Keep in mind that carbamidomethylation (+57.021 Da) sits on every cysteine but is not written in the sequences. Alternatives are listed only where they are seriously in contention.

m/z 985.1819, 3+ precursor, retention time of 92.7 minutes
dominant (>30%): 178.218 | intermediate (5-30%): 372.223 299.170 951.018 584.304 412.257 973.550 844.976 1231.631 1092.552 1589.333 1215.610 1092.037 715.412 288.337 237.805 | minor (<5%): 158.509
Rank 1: GLQLLQDGNDPDPYVK[GG]IYLLPDPQK
Estimated probability: 0.60
Other candidates: another sequence or form (0.40)
Peaks accounted for:
mz,ion
299.170,b_3
372.223,y_3
412.257,b_4
584.304,y_5
715.412,internal PYVK[GG]I
973.550,y_8

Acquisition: Sampled organism(s): Homo sapiens. The digestion used trypsin. Measured on Orbitrap Fusion Lumos (HCD).